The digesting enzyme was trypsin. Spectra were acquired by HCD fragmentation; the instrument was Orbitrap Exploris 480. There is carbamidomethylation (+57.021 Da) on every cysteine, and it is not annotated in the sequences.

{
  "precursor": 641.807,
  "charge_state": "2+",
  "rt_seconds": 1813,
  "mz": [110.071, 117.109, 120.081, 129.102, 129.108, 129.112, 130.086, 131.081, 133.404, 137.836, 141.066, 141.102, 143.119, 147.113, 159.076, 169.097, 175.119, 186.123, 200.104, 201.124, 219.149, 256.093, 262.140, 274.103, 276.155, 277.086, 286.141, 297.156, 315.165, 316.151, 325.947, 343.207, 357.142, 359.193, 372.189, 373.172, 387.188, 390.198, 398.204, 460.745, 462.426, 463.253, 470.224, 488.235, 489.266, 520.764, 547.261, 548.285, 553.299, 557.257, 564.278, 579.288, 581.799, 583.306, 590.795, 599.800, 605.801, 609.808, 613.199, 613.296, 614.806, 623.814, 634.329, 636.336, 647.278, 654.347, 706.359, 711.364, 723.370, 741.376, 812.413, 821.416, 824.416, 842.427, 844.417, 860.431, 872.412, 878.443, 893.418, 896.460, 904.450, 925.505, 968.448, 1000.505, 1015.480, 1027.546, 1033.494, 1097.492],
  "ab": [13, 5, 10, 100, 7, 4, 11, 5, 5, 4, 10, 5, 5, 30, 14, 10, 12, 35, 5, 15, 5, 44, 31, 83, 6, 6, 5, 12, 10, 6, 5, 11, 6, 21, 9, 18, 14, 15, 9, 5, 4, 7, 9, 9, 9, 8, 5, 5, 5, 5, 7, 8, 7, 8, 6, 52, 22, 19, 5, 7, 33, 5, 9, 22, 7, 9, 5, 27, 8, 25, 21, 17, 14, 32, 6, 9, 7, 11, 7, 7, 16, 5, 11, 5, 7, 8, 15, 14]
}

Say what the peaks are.
m/z 120.081: imm. F
m/z 129.102: y1-H2O
m/z 130.086: y1-NH3
m/z 147.113: y1
m/z 169.097: b2-NH3
m/z 186.123: b2
m/z 262.140: y2
m/z 297.156: b3-H2O
m/z 315.165: b3
m/z 372.189: y3-H2O
m/z 373.172: y3-NH3
m/z 390.198: y3
m/z 398.204: b4-CH4SO
m/z 489.266: y4
m/z 609.808: precursor-CH4SO++
m/z 613.296: y10++
m/z 636.336: y5
m/z 647.278: b6
m/z 821.416: y7
m/z 893.418: b8
m/z 904.450: y8-CH4SO
m/z 968.448: y8
m/z 1033.494: y9-CH4SO
m/z 1097.492: y9

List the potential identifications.
GKEM(ox)GQFVQDK - 0.99

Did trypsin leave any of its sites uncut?
The chain stayed uncut after K2, which makes 1.

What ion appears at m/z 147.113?
The ion y1 accounts for m/z 147.113: the last residue (K), charge 1+.

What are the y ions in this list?
y1, y2, y3, y4, y5, y7, y8, y9 and y10.

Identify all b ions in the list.
b2, b3, b6 and b8.